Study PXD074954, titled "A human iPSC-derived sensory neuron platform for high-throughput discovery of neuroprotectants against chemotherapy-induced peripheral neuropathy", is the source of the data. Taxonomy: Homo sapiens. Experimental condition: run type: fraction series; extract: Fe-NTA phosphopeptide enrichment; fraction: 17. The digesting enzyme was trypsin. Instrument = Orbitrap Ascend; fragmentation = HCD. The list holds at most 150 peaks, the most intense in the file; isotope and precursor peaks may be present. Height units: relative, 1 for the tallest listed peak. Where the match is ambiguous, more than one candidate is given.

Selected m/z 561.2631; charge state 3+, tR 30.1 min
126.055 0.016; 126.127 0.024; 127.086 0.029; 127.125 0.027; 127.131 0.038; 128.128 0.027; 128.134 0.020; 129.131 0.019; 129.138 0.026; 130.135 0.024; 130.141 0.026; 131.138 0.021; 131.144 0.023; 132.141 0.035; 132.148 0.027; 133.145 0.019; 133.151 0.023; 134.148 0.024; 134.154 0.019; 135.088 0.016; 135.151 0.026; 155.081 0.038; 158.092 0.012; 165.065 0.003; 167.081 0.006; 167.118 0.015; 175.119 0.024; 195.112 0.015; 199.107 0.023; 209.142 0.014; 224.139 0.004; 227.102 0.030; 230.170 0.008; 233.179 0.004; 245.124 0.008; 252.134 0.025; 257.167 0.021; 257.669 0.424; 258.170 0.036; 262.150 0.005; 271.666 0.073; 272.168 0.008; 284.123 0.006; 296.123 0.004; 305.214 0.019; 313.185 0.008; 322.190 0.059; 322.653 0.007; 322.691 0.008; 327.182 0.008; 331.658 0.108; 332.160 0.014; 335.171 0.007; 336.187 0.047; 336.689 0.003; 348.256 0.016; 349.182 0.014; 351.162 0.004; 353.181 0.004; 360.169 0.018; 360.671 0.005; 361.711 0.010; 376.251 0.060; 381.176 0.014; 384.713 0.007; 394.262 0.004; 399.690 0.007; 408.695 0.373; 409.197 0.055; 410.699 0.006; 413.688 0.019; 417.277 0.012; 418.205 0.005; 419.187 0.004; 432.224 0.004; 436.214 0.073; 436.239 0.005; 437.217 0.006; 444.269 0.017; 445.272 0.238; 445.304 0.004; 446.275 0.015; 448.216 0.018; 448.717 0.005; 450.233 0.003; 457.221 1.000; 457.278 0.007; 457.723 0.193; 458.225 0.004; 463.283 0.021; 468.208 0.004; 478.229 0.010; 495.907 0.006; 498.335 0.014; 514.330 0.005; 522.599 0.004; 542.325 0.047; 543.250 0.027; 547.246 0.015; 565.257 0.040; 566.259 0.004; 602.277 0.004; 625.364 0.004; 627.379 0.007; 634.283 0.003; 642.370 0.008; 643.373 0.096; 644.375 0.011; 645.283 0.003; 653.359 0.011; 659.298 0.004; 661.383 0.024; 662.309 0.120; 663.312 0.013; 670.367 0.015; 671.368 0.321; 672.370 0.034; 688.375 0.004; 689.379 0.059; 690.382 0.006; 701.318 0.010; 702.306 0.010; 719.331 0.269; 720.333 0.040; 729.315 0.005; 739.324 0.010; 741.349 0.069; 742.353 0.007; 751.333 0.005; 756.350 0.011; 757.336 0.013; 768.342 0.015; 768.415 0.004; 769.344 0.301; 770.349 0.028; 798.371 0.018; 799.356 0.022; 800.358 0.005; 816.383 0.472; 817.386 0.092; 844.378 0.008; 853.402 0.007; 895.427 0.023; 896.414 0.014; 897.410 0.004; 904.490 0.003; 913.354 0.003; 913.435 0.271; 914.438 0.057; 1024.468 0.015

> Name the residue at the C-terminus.
Arginine, R.

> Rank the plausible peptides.
1. [TMTpro]-AS[Phospho]PEPPGPESSSR (99%)

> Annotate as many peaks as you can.
126.127,reporter ion
127.086,internal PG-CO
127.125,reporter ion
127.131,reporter ion
128.128,reporter ion
128.134,reporter ion
129.131,reporter ion
129.138,reporter ion
130.135,reporter ion
130.141,reporter ion
131.138,reporter ion
131.144,reporter ion
132.141,reporter ion
132.148,reporter ion
133.145,reporter ion
133.151,reporter ion
134.148,reporter ion
134.154,reporter ion
135.151,reporter ion
155.081,internal PG
158.092,y1-NH3
167.118,internal PP-CO
175.119,y1
195.112,internal PP
199.107,internal PE-CO
227.102,internal PE
245.124,y2-NH3
252.134,internal PPG
262.150,y2
284.123,internal GPE
305.214,whole tag
322.653,y6-H2O^2
331.658,y6^2
332.160,y6^2 M+1
348.256,a1
349.182,y3
351.162,y7-H2O^2
360.169,y7^2
360.671,y7^2 M+1
376.251,b1
381.176,internal EPPG
399.690,y8-H2O^2
408.695,y8^2
409.197,y8^2 M+1
418.205,y4-H2O
419.187,y4-NH3
436.214,y4
437.217,y4 M+1
445.272,b2-H3PO4
446.275,b2-H3PO4 M+1
448.216,y9-H2O^2
448.717,y9-H2O^2 M+1
457.221,y9^2
457.723,y9^2 M+1
458.225,y9^2 M+2
468.208,internal PGPES
478.229,internal PEPPG
542.325,b3-H3PO4
543.250,b2
547.246,y5-H2O
565.257,y5
566.259,y5 M+1
645.283,y6-NH3
662.309,y6
663.312,y6 M+1
671.368,b4-H3PO4
672.370,b4-H3PO4 M+1
701.318,y7-H2O
702.306,y7-NH3
719.331,y7
720.333,y7 M+1
741.349,a4
742.353,a4 M+1
751.333,b4-H2O
768.415,b5-H3PO4
769.344,b4
770.349,b4 M+1
798.371,y8-H2O
799.356,y8-NH3
800.358,y8-NH3 M+1
816.383,y8
817.386,y8 M+1
895.427,y9-H2O
896.414,y9-NH3
897.410,y9-NH3 M+1
913.435,y9
914.438,y9 M+1
1024.468,y10-H2O

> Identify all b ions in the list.
b1, b2 and b4.